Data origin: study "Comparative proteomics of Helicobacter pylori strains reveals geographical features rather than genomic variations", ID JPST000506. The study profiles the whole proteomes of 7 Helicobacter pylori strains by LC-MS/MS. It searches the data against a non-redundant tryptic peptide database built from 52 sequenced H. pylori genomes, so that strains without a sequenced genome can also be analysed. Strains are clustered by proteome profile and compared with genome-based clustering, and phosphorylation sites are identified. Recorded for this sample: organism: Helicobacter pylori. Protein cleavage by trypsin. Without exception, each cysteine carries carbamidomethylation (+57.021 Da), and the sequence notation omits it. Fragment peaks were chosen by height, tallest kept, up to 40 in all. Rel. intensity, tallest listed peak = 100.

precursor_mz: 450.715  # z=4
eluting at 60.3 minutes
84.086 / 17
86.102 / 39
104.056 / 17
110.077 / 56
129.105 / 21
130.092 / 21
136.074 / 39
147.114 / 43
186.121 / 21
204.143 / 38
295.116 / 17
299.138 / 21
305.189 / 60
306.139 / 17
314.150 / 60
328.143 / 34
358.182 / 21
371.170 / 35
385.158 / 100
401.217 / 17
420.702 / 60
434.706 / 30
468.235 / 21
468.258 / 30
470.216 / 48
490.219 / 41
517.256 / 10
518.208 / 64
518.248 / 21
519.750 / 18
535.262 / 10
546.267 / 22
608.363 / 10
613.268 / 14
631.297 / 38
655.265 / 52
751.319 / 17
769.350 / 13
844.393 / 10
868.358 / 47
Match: RGSGCHNVAVMYYTGK
Match confidence: near certain, 99%
Mods: only the fixed ones
Chemical formula: C76H118N24O23S2
Monoisotopic mass: 1798.8243 Da
Intensity explained: 43%
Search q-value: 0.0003
Protein match: Putative beta-lactamase HcpD (hcpD, O24968)
Position in protein: 239-254
Annotation:
ion	m/z
y1	147.114
y5	631.297
b4	358.182
b5	518.208
b6	655.265
b6^2	328.143
b7^2	385.158
b9^2	470.216
b10^2	519.750
y7-NH3	844.393
b7-H2O	751.319
a5	490.219
internal VAVM	401.217
immonium Y	136.074